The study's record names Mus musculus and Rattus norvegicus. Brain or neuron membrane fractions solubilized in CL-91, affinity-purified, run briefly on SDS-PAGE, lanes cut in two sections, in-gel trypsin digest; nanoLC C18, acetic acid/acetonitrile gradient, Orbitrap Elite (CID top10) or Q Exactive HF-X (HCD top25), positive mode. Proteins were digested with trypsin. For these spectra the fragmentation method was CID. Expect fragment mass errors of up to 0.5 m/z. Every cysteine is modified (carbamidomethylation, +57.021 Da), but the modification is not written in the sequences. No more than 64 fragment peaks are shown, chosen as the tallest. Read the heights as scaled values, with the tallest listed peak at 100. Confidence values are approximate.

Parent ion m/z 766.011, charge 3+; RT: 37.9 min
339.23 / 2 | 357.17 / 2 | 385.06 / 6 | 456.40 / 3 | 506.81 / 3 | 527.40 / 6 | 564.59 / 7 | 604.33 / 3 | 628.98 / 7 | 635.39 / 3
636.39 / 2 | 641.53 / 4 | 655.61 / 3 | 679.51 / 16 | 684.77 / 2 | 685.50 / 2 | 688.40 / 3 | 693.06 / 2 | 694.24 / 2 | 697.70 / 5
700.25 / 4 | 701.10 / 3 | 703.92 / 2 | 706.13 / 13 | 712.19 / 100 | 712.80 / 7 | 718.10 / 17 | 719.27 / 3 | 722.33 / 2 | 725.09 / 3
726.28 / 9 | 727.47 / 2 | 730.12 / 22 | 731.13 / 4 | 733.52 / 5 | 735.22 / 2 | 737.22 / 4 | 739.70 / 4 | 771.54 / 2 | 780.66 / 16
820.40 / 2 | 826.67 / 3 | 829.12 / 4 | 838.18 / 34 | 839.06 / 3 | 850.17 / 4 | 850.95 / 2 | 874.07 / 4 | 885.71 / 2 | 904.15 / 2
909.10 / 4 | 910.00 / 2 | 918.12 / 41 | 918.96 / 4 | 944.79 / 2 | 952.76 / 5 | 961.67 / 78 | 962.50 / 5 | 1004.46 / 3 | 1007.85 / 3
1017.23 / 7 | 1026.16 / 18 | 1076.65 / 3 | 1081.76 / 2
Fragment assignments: y5 527.40; y12++ 679.51; y13++ +T 730.12; y14++ +T 780.66; y16++ +CN[Deamidated] 918.12; y17++ +S 961.67; y18++ +E 1026.16; y19+++ +T 718.10; b7 737.22; y19-H2O+++ 712.19; b8 or y15++ 838.18
First choice: GSTESCN[Deamidated]TTTEDEDLKAAPLR [0.95]
Modifications: deamidation on N7
Formula: C91H150N26O41S
Share of listed intensity explained: 65%
Backbone bonds with an ion: 8 of 20
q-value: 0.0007
Measured neutral mass: 2295.011 Da
Order taken from the database: G1-S2, C6-N7, T10-K16, A17-R21